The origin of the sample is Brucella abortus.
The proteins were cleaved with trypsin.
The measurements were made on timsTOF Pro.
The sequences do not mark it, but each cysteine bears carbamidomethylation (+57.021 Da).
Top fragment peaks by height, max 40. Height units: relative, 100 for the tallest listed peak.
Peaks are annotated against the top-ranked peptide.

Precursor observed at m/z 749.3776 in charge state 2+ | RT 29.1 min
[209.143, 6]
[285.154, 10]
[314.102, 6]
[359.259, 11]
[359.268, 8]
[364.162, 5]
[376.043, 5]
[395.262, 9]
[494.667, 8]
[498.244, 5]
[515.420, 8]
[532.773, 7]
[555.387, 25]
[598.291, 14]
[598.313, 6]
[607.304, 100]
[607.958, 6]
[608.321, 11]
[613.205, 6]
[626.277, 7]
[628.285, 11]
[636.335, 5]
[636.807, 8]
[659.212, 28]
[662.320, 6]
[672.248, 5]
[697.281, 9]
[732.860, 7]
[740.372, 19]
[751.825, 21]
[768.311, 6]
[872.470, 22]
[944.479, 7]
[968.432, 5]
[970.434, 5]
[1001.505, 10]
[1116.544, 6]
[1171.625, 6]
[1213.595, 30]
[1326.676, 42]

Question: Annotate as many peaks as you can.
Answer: {"359.27": "y3", "555.39": "y5", "872.47": "y8", "1001.51": "y9", "1116.54": "y10", "1213.60": "y11", "607.30": "y11^2", "1326.68": "y12", "285.15": "b3", "626.28": "b6", "598.29": "y11-18^2", "740.37": "p-18^2", "659.21": "internal-PDESDD"}

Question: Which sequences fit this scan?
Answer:
1) GNLPDESDDPVIVK, probability 0.99

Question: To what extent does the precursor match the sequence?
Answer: With a calculated m/z of 749.3752, the error comes to +3.2 ppm.

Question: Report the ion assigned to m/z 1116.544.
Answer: The m/z 1116.544 peak is y10, meaning the last 10 residues (DESDDPVIVK), charge 1+.

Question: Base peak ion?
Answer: Assignment for m/z 607.304: y11^2, i.e. the last 11 residues (PDESDDPVIVK), charge 2+.